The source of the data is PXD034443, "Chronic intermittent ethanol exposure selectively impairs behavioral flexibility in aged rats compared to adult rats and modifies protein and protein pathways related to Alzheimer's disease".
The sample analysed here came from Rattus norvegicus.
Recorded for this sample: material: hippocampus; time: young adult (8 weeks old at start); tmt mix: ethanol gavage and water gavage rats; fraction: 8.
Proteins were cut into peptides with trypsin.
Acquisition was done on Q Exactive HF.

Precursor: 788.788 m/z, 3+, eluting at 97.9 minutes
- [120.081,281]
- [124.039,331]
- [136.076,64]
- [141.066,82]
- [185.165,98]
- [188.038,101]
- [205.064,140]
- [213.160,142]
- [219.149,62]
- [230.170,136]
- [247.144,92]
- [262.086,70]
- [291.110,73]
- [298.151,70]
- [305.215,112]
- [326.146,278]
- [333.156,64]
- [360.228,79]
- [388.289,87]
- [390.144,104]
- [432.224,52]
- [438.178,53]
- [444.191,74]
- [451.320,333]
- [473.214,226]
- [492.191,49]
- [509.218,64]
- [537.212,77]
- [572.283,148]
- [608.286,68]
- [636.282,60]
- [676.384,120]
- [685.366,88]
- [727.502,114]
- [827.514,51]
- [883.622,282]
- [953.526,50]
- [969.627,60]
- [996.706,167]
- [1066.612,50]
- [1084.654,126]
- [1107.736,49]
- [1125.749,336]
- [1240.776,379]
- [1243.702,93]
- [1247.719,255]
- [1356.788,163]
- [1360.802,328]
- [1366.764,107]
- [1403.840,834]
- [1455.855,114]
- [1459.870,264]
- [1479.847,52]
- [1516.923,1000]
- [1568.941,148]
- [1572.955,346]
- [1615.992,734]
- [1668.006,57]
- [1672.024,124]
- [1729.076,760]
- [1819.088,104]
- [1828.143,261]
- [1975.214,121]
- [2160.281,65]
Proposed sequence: GM[Oxidation]GGAFVLVLYDEIK[TMTpro]K[TMTpro] - 0.99
Mods: oxidation on M2, a TMTpro tag on K15 and a TMTpro tag on K16
Intensity explained: 67%
Bond coverage: 13 of 15
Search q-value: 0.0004
Measured neutral mass: 2363.342 Da
Assignments:
y1: 451.320
y2: 883.622
y3: 996.706
y4: 1125.749
y5: 1240.776
y6: 1403.840
y7: 1516.923
y8: 1615.992
y9: 1729.076
y10: 1828.143
y11: 1975.214
y14: 2160.281
b2: 205.064
b3: 262.086
b5: 390.144
b6: 537.212
b7: 636.282
y4-H2O: 1107.736
b2-CH4SO: 141.066
b5-CH4SO: 326.146
b6-CH4SO: 473.214
b7-CH4SO: 572.283
b8-CH4SO: 685.366
a6: 509.218
a7: 608.286
int(VL-CO): 185.165
int(VL): 213.160
int(FV-CO): 219.149
int(FV): 247.144
int(GGAF): 333.156
int(FVL): 360.228
Imm-F: 120.081
Imm-Y: 136.076
cleaved tag: 305.215